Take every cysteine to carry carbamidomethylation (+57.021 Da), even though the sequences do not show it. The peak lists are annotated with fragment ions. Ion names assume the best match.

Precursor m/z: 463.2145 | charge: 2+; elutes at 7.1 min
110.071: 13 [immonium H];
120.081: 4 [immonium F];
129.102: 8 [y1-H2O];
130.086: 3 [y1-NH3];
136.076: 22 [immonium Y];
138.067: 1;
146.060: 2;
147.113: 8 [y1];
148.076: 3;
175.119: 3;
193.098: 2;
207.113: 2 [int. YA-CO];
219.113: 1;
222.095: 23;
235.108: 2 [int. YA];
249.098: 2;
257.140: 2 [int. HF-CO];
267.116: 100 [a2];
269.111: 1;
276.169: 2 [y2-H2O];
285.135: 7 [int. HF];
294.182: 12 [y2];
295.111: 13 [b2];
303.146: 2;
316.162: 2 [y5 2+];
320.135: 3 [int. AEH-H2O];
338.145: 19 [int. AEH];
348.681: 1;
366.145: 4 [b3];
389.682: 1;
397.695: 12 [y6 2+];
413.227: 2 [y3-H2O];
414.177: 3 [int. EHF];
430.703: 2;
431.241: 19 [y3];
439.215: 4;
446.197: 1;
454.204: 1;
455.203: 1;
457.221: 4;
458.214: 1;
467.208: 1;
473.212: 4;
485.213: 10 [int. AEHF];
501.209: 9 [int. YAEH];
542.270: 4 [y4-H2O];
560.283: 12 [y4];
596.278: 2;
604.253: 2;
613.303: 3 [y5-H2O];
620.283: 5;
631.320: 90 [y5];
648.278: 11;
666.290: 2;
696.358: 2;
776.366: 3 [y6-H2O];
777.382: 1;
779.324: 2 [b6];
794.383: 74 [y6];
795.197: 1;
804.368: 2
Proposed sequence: MYAEHFK (confidence 0.99)
Modified residues: none
Precursor error: -2.1 ppm
Matched intensity: 84%
Bond coverage: 6 of 6
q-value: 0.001
Residues the ladder does not order: none

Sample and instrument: This sample is of Scophthalmus maximus origin. The sample: material: liver lipid droplets; time: 48 hours post-injection; treatment: PBS injection (control). enzyme=trypsin. Spectra were acquired by HCD fragmentation; the instrument was Q Exactive HF.